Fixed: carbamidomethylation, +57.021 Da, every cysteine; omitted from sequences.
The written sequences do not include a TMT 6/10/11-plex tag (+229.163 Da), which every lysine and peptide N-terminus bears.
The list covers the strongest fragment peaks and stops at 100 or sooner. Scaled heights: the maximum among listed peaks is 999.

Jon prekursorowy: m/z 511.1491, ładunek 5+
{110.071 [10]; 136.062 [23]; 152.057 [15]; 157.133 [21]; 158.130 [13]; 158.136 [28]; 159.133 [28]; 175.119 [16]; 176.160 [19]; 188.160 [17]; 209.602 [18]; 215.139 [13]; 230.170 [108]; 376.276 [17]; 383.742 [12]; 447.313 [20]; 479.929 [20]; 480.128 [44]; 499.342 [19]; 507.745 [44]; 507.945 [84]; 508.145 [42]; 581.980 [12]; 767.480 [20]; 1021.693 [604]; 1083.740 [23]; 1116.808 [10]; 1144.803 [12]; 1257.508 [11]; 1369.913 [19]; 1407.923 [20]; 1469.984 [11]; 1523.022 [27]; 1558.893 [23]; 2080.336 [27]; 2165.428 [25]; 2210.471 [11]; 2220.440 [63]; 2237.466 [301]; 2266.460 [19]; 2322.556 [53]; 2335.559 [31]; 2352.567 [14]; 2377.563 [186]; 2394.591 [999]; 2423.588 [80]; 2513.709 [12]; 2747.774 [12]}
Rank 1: ISKKPQVPKKPR, highly likely, 90%
Modified residues: only the fixed ones; Monoisotopic mass: 2550.7076 Da; Explained intensity: 12%; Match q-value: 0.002; Taxon: Homo sapiens; Order taken from the database: I1-K4, P5-Q6, P8-P11
Fragment assignments: y1 (175.119), whole tag (230.170), p-NH3^5 (507.745), p-NH3^5 13C (507.945), p-NH3^5 13C2 (508.145), y5 (1083.740), a4 (1116.808), b4 (1144.803), b6 (1369.913), y8 (1407.923)

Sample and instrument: The sample is from Homo sapiens. Proteolysis was carried out with trypsin. Instrument: Q Exactive HF-X. Note that fragments of known charge are reported as if singly charged.